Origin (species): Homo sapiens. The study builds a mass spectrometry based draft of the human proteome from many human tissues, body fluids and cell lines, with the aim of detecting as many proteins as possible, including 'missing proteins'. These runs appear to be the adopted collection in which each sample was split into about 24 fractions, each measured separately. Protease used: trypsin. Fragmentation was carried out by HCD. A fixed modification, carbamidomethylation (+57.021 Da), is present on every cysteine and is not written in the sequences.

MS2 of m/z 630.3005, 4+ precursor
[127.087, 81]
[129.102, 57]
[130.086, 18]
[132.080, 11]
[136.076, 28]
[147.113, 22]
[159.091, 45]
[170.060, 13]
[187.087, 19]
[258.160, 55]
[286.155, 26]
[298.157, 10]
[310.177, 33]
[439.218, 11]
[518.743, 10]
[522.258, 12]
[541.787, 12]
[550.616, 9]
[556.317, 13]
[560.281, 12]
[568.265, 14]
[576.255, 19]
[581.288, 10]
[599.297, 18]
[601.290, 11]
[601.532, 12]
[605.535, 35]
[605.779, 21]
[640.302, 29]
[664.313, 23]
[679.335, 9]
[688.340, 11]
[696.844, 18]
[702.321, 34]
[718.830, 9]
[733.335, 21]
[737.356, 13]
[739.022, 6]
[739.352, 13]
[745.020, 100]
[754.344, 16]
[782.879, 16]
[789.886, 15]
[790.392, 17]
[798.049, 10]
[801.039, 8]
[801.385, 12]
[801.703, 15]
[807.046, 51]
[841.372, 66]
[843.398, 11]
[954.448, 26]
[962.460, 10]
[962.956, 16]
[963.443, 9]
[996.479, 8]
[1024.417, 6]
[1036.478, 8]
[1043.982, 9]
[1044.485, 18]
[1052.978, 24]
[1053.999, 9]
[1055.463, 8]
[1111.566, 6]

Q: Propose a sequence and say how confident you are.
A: VWKDYDRDKDDKISWEEYK (0.99)

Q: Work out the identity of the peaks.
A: y1-H2O at 129.102, y1-NH3 at 130.086, Y immonium at 136.076, y1 at 147.113, W immonium at 159.091, a2 at 258.160, b2 at 286.155, y2 at 310.177, y3 at 439.218, b12+++ at 522.258, y8++ at 541.787, y4 at 568.265, y9++ at 599.297, y18++++ at 605.535, y16+++ at 702.321, b11++ at 718.830, y17+++ at 745.020, y5 at 754.344, b12++ at 782.879, y18+++ at 807.046, y6 at 841.372, y7 at 954.448, y16-H2O++ at 1043.982, y16-H2O++ isotope at 1044.485, y16++ at 1052.978